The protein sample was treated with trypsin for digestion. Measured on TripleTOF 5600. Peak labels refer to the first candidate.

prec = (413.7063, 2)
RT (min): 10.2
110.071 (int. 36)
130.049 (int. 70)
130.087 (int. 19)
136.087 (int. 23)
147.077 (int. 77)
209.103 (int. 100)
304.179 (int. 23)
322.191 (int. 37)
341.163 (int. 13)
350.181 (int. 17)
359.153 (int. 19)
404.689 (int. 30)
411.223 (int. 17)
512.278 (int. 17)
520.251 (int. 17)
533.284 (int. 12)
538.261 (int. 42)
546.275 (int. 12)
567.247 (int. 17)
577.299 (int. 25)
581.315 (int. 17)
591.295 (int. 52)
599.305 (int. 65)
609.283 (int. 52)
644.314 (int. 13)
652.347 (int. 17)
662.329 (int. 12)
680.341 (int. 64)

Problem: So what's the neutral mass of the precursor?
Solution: A neutral mass of 825.398 Da follows from (m/z − 1.00728) × 2.

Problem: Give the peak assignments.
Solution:
147.077 y1
209.103 b2
322.191 b3
538.261 b5
680.341 b7
130.049 y1-NH3
304.179 b3-H2O
520.251 b5-H2O
591.295 b6-H2O
662.329 b7-H2O
652.347 a7
110.071 imm(H)

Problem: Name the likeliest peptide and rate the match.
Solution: AHLDTAAQ (secure, 98%)

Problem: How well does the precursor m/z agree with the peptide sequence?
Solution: Theoretical m/z = 413.7063, thus error = 0.0 ppm.

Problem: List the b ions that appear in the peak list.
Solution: b2, b3, b5 and b7.